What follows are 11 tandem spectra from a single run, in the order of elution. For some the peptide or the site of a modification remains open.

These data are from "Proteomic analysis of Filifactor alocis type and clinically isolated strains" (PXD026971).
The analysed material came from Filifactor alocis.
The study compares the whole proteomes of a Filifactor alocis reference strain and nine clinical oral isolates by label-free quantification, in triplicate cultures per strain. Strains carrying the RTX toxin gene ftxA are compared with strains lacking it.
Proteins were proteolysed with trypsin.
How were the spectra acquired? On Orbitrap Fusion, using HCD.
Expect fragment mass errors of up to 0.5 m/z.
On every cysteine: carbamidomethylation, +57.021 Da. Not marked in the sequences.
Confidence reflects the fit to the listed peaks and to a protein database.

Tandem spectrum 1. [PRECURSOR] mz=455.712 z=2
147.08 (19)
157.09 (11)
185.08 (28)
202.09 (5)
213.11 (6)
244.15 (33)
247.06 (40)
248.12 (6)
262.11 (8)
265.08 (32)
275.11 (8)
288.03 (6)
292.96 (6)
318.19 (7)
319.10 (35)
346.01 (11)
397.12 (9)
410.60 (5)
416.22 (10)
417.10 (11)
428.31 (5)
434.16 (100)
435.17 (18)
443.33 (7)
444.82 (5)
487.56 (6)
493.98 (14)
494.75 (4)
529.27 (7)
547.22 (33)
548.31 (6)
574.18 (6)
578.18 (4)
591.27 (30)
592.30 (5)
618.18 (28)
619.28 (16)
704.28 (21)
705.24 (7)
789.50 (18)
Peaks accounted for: 147.08: y1, 262.11: y2, 265.08: a2, 275.11: b2-H2O, 292.96: b2, 319.10: y3, 346.01: b3-H2O, 416.22: y4-H2O, 417.10: y4-NH3, 434.16: y4, 435.17: y4 iso1, 529.27: y5-H2O, 547.22: y5, 548.31: y5 iso1, 574.18: b5-H2O, 618.18: y6
Peptide call: EYALN(+0.98)GDK [99%]
Chemical formula: C39H59N9O16
Calculated mass: 909.4080 Da
Intensity explained: 53%
Cleavages seen: 6 of 7
Precursor neutral mass: 909.409 Da

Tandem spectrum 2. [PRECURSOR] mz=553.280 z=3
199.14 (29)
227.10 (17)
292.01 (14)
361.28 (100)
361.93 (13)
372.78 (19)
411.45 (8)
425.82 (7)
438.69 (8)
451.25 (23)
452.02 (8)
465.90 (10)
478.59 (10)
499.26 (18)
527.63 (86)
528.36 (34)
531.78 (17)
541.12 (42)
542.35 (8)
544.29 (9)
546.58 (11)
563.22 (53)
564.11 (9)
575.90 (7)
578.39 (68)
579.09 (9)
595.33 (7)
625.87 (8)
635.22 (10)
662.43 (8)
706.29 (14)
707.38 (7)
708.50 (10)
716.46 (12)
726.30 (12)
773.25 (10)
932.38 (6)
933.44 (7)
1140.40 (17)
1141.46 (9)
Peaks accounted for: 199.14: a2, 227.10: b2, 563.22: y5, 564.11: y5 iso1, 625.87: y11-H2O(2+), 635.22: y11(2+), 706.29: b12(2+), 716.46: y12(2+), 726.30: y6, 773.25: y13(2+), 932.38: b8, 1140.40: y10, 1141.46: y10 iso1
Peptide call: ILYKN(+0.98)GNQYPM(+15.99)ATK [75%]; else ILYKNGN(+0.98)QYPM(+15.99)ATK [15%]; else ILYKNGNQ(+0.98)YPM(+15.99)ATK [5%]
Too few site-determining ions to place the modification firmly.
Precursor neutral mass: 1656.818 Da

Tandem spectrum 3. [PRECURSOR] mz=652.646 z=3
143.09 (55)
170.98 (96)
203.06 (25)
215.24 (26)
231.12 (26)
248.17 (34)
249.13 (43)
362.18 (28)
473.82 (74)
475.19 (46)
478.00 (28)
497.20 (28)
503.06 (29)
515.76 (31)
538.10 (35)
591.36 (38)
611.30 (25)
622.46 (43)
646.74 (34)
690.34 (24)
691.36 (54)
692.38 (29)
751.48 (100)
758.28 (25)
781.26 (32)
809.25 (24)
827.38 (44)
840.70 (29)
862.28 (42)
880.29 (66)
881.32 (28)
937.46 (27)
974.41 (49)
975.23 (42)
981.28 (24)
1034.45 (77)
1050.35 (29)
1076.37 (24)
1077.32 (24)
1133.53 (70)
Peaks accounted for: 231.12: y2-NH3, 248.17: y2, 249.13: a2, 362.18: y3, 475.19: y4, 538.10: b10(2+), 622.46: y5, 751.48: y6, 827.38: b8, 880.29: y7, 881.32: y7 iso1, 974.41: b9, 981.28: y8
Peptide call: IYSHDGPGFTEEFLNTK with an M+1 precursor [99%]
Chemical formula: C89H127N21O29
Calculated mass: 1953.9109 Da
Intensity explained: 35%
Cleavages seen: 8 of 16
Precursor neutral mass: 1954.916 Da (M+1 peak)

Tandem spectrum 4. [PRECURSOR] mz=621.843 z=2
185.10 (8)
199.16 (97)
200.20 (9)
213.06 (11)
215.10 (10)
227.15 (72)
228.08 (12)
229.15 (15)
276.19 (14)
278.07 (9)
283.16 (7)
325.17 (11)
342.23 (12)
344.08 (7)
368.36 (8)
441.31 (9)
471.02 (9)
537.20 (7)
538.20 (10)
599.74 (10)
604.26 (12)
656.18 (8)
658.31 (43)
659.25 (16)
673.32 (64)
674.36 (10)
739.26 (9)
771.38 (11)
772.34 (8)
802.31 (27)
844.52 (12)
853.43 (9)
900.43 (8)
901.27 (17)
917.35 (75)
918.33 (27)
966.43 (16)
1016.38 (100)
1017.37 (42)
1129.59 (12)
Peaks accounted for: 199.16: a2, 227.15: b2, 278.07: y2, 441.31: b4, 656.18: y6-NH3, 673.32: y6, 674.36: y6 iso1, 802.31: y7, 900.43: y8-NH3, 917.35: y8, 918.33: y8 iso1, 1016.38: y9, 1017.37: y9 iso1, 1129.59: y10
Peptide call: LLVDEPANLMK [99%]
Chemical formula: C55H95N13O17S
Calculated mass: 1241.6690 Da
Intensity explained: 64%
Cleavages seen: 6 of 10
Precursor neutral mass: 1241.671 Da

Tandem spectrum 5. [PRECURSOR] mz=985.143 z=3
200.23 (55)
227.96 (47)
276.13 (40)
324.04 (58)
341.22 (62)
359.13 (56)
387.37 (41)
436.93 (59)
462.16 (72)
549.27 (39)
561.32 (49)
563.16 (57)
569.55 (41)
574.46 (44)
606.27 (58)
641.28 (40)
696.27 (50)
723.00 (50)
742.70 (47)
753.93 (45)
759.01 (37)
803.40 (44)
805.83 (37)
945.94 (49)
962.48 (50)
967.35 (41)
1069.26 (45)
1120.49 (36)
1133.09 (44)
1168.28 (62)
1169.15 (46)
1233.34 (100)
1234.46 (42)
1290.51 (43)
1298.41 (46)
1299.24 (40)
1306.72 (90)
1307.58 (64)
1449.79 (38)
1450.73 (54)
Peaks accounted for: 200.23: a2, 227.96: b2, 341.22: b3, 606.27: y5, 803.40: b15(2+), 1069.26: y20(2+), 1120.49: y10, 1133.09: y21(2+), 1168.28: y22(2+), 1233.34: y23(2+), 1306.72: y24(2+)
Peptide call: NLIFEAQSAGRSDESLNESGQLTAMQR with an M+1 precursor [90%]
Chemical formula: C121H198N38O46S
Calculated mass: 2951.4043 Da
Intensity explained: 32%
Cleavages seen: 9 of 26
Precursor neutral mass: 2952.407 Da (M+1 peak)

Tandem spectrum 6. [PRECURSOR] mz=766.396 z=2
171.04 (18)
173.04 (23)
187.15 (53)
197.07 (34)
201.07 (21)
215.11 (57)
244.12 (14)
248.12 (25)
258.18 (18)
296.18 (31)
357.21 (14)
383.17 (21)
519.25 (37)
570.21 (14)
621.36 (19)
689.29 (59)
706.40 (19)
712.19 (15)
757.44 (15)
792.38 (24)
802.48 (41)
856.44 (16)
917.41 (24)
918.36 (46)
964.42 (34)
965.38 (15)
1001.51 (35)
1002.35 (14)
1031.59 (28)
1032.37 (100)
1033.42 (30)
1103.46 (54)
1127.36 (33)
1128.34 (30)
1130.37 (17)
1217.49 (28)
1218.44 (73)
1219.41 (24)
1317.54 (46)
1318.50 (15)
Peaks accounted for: 187.15: a2, 197.07: b2-H2O, 215.11: b2, 248.12: y2, 296.18: b3-H2O, 519.25: y5, 689.29: y7, 712.19: b7-H2O, 757.44: parent-H2O(2+), 802.48: y8, 917.41: y9, 1032.37: y10, 1033.42: y10 iso1, 1103.46: y11, 1218.44: y12, 1219.41: y12 iso1, 1317.54: y13, 1318.50: y13 iso1
Peptide call: LTVDAN(+0.98)DIGLGVDTK [95%]
Chemical formula: C65H110N16O26
Calculated mass: 1530.7777 Da
Intensity explained: 59%
Cleavages seen: 9 of 14
Precursor neutral mass: 1530.777 Da

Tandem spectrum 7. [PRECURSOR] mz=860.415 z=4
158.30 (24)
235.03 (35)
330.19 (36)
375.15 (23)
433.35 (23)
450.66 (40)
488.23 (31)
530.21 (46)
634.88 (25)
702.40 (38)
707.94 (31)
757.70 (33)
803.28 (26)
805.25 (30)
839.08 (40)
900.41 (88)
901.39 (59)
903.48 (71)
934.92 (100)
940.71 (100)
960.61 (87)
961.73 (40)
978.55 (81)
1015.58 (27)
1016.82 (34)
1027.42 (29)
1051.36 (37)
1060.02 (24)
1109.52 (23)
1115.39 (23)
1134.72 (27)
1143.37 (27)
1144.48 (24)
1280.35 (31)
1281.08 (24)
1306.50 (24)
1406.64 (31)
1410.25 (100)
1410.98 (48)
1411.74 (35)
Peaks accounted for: 433.35: y3, 450.66: y8(2+), 488.23: b5-H2O, 530.21: y4, 702.40: y6, 803.28: y7, 900.41: y8, 901.39: y8 iso1, 940.71: y24(3+), 978.55: y25(3+), 1015.58: y9, 1016.82: b18(2+), 1109.52: y18(2+), 1280.35: y22(2+), 1406.64: y12, 1410.98: y24(2+)
Peptide call: SAISFLPYGATIDHFQHFVYEN(+0.98)PTATPEER [70%]; else SAISFLPYGATIDHFQHFVYENPTATPEER with an M+1 precursor [15%]
Either deamidation, or the instrument picked a heavier isotope.
Precursor neutral mass: 3437.631 Da

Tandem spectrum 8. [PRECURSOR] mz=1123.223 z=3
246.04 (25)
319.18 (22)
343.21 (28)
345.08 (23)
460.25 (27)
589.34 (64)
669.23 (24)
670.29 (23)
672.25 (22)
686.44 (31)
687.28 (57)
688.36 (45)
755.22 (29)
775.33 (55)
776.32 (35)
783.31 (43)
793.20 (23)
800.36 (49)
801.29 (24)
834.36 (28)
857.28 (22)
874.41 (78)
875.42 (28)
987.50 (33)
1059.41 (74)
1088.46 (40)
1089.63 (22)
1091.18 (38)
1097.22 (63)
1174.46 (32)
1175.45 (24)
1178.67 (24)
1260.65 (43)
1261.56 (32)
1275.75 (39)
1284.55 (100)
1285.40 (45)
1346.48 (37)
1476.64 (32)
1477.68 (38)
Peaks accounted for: 246.04: b2, 319.18: y3, 345.08: b3, 460.25: b4, 589.34: y6, 669.23: b6-H2O, 672.25: b12(2+), 687.28: b6, 688.36: y7, 775.33: y8, 776.32: y8 iso1, 783.31: b7-NH3, 800.36: b7, 801.29: b7 iso1, 874.41: y9, 875.42: y9 iso1, 987.50: y10, 1088.46: y11, 1089.63: y11 iso1, 1097.22: y22(2+), 1174.46: b10, 1175.45: b10 iso1, 1178.67: y23(2+), 1260.65: y13, 1261.56: y13 iso1, 1284.55: y25(2+), 1476.64: y15, 1477.68: a13
Peptide call: NMVDQVLPNYPAYQSGISEGDTIVSVNGVATK with an M+1 precursor [90%]; else NMVDQVLPN(+0.98)YPAYQSGISEGDTIVSVNGVATK [10%]
Either deamidation, or the instrument picked a heavier isotope.
Chemical formula: C146H232N38O51S
Calculated mass: 3365.6449 Da
Intensity explained: 73%
Cleavages seen: 17 of 31
Precursor neutral mass: 3366.647 Da (M+1 peak)

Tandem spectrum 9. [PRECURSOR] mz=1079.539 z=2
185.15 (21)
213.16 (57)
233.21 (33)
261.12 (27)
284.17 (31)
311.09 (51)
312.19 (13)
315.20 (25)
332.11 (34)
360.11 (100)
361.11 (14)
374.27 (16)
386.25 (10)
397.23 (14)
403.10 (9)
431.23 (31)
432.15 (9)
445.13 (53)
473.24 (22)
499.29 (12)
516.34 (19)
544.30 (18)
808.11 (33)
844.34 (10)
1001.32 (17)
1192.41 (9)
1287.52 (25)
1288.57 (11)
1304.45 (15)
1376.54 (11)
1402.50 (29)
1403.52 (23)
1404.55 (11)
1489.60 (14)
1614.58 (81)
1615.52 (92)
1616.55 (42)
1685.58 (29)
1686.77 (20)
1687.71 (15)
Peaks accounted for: 185.15: a2, 213.16: b2, 311.09: y2, 332.11: a3, 360.11: b3, 361.11: b3 iso1, 445.13: a4, 473.24: b4, 516.34: a5, 544.30: b5, 808.11: y14(2+), 1287.52: y11, 1288.57: y11 iso1, 1376.54: b12, 1402.50: y12, 1403.52: y12 iso1, 1489.60: b13, 1614.58: y14, 1615.52: y14 iso1, 1685.58: y15, 1686.77: y15 iso1
Peptide call: VLFIAPDN(+0.98)GERYLSTGLYE [90%]
Chemical formula: C99H148N22O32
Calculated mass: 2157.0630 Da
Intensity explained: 68%
Cleavages seen: 9 of 18
Precursor neutral mass: 2157.063 Da

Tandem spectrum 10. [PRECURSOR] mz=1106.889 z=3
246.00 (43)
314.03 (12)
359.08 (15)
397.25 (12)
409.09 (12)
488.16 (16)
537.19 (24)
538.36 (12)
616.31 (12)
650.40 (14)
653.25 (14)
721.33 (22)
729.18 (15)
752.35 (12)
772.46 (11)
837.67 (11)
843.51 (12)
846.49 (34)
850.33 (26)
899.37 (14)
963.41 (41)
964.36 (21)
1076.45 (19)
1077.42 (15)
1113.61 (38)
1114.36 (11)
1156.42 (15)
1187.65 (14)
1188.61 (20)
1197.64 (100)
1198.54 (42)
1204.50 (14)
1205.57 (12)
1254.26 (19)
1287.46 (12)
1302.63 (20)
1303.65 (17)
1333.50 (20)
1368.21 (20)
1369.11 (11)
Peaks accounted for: 397.25: b4-H2O, 772.46: y8, 843.51: y9, 846.49: y17(2+), 1113.61: y12-NH3, 1187.65: y13, 1197.64: y25(2+), 1302.63: y14, 1303.65: y14 iso1
Peptide call: GFIPIVSPIGSDGQGNSYNIN(+0.98)GDTAAGELAAALK [55%]; else none of these [45%]
Precursor neutral mass: 3317.645 Da

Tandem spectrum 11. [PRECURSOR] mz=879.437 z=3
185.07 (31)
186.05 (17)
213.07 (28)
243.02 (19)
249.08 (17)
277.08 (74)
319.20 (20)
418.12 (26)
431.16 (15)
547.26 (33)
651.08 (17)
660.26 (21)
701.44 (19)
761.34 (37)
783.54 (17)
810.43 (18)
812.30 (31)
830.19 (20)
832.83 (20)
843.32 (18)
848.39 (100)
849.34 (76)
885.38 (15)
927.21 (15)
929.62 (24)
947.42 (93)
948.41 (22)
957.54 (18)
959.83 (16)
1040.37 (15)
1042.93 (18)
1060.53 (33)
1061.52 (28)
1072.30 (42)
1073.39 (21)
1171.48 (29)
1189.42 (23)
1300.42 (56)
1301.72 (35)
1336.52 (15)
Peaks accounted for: 185.07: a2, 213.07: b2, 319.20: y3, 418.12: y4, 547.26: y5, 651.08: b12(2+), 660.26: y6, 761.34: y7, 843.32: b8, 848.39: y8, 929.62: b17-H2O(2+), 947.42: y9, 948.41: y9 iso1, 1060.53: y10, 1072.30: b10, 1073.39: b10 iso1, 1171.48: b11, 1189.42: y11, 1300.42: b12, 1336.52: y12
Peptide call: IVLTDEN(+0.98)GNDVEFELVSTLEVDGK [75%]; else IVLTDENGN(+0.98)DVEFELVSTLEVDGK [10%]; else IVLTDENGNDVEFELVSTLEVDGK with an M+1 precursor [5%]
Precursor neutral mass: 2635.289 Da